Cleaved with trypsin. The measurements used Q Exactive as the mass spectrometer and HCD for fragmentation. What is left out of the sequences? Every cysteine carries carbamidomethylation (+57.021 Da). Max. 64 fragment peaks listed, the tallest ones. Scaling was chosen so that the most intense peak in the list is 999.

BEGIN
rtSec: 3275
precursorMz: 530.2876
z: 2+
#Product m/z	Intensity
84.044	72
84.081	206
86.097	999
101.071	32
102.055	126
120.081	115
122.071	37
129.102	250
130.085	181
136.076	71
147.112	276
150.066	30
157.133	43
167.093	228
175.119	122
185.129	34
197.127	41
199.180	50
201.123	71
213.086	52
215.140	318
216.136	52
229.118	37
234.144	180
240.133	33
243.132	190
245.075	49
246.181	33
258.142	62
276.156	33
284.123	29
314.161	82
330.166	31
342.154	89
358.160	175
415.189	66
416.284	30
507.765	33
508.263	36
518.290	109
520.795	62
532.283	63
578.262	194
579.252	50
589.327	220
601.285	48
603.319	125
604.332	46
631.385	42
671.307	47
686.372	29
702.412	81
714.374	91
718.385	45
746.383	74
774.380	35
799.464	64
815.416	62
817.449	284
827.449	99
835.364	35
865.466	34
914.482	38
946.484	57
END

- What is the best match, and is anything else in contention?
  LEDIATIER (prob. 99%)

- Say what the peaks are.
  175.119  y(1)
518.290  y(4)
589.327  y(5)
702.412  y(6)
817.449  y(7)
946.484  y(8)
243.132  b(2)
358.160  b(3)
215.140  a(2)
330.166  a(3)
84.044  immonium E-18
86.097  immonium L/I
102.055  immonium E

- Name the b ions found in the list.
  b2 and b3.

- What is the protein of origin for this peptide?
  Nucleoporin NUP82 (NUP82, P40368), residues 414 to 422.